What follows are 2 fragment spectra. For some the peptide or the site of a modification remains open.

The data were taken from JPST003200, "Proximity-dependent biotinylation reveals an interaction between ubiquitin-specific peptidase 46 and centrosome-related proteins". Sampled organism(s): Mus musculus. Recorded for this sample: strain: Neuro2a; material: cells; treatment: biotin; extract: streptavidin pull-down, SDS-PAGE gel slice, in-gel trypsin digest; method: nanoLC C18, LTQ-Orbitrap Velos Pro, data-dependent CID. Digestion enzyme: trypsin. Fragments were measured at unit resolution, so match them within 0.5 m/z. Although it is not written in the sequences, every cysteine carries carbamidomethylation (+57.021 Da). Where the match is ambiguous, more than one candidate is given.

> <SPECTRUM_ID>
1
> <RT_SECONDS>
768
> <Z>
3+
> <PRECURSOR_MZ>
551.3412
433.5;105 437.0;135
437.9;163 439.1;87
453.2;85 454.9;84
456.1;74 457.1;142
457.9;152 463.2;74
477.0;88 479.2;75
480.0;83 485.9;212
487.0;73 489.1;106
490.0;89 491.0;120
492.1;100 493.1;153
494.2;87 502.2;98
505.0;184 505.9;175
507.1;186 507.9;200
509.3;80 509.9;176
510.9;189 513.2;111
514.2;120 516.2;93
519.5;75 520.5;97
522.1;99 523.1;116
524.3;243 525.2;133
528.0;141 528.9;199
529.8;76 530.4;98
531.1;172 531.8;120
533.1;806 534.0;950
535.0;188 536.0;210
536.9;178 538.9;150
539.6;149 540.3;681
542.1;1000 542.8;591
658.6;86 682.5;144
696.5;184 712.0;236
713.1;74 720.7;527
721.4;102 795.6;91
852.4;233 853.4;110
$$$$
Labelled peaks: 485.9 is y10²⁺ | 491.0 is b9²⁺ | 540.3 is y6-H2O | 542.1 is y11²⁺ | 682.5 is b6 | 720.7 is y14²⁺ | 795.6 is b7
Leading candidate: VIEKVLIANNGIAAVK (0.80); alternatively something unlisted (0.20)

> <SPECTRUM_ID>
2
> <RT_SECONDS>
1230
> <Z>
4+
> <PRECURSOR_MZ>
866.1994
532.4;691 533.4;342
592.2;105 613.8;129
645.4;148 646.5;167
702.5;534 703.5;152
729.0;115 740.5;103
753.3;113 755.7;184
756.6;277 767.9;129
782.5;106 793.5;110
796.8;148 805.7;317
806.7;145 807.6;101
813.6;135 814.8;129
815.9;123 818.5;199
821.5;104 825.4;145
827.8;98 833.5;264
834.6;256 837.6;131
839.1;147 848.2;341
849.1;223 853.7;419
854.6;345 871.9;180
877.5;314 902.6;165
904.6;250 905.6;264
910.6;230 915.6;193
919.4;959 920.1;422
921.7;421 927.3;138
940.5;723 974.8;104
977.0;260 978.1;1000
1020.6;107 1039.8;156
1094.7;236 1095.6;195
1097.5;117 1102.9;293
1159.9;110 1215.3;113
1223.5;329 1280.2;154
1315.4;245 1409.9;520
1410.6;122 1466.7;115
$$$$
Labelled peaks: 532.4 is y4 | 645.4 is y5 | 702.5 is y6 | 703.5 is y6 13C | 805.7 is b14²⁺ | 813.6 is y15²⁺ | 833.5 is y7 | 904.6 is y8 | 919.4 is b16²⁺ | 927.3 is y17²⁺ | 1102.9 is b20²⁺ | 1223.5 is b22²⁺ | 1315.4 is b24²⁺
Leading candidate: LQVEHPCTEMVADVNLPAAQLQIAMGIPLFR (0.90)
Formula: C153H249N41O44S3; Theoretical neutral mass: 3460.7669 Da; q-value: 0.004; Protein: Acetyl-CoA carboxylase 1 (Acaca, Q5SWU9)